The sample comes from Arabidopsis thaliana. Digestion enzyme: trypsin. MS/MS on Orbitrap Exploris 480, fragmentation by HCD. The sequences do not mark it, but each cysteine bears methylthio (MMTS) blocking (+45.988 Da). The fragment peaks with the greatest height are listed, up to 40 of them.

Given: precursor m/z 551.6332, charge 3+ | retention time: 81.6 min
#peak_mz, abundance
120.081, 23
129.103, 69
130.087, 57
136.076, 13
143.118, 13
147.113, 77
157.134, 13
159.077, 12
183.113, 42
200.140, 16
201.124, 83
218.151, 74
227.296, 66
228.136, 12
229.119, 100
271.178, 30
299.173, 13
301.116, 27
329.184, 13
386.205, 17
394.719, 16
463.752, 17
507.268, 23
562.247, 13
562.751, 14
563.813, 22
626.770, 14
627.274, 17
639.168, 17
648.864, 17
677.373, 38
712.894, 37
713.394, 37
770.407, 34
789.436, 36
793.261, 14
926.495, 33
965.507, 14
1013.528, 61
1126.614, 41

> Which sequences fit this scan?
LDAGGILSHSIELEAK, probability 0.99

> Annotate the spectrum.
147.113 y1, 218.151 y2, 789.436 y7, 926.495 y8, 463.752 y8^2, 1013.528 y9, 507.268 y9^2, 1126.614 y10, 563.813 y10^2, 648.864 y12^2, 677.373 y13^2, 712.894 y14^2, 770.407 y15^2, 229.119 b2, 129.103 y1-H2O, 130.087 y1-NH3, 200.140 y2-H2O, 329.184 y3-H2O, 201.124 a2, 228.136 GGI internal, 299.173 AGGI internal, 301.116 DAGG internal, 713.394 y14^2 13C